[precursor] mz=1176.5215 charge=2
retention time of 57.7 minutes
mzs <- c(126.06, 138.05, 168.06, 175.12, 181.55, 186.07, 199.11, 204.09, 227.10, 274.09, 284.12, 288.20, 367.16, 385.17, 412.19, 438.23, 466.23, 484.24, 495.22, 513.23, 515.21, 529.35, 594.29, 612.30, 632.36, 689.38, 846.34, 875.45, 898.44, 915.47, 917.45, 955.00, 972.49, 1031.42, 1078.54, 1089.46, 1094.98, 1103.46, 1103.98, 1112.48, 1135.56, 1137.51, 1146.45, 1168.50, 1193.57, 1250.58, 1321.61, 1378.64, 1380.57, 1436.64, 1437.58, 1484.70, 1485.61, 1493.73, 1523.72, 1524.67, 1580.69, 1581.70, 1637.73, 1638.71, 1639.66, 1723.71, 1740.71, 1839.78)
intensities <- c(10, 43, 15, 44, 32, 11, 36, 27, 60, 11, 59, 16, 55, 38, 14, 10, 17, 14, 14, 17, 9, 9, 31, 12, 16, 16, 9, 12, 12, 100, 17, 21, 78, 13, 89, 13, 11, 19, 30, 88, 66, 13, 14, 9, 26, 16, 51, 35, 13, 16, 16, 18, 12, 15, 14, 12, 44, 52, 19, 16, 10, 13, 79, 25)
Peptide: APEGTVC[Carbamidomethyl]GSDGADYPGEC[Carbamidomethyl]QLLR
Confidence: confident
Calculated mass: 2351.0158 Da
Share of listed intensity explained: 30%
Cleavages seen: 12 of 21
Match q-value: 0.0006
From protein: Agrin (AGRN, O00468)
Position in protein: 279-300
Cleavage: one end was not made by the enzyme
Order not shown by the fragments: A1-C7, S9-D10, G16-E17, Q19-L20
Fragment matches:
m/z 972.49: y8
m/z 1135.56: y9
m/z 284.12: PEG internal
m/z 1321.61: y11
m/z 1580.69: y14
m/z 175.12: y1
m/z 385.17: PEGT internal
m/z 1378.64: y12
m/z 1637.73: y15
m/z 689.38: y5
m/z 288.20: y2
m/z 1250.58: y10
m/z 484.24: PEGTV internal
m/z 1031.42: b11
m/z 875.45: y7
m/z 529.35: y4

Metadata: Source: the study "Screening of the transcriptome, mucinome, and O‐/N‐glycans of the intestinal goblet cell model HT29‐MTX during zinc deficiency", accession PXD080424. The sample was obtained from Homo sapiens. The proteins were cleaved with trypsin. Note that the data were acquired on Orbitrap Eclipse with HCD fragmentation.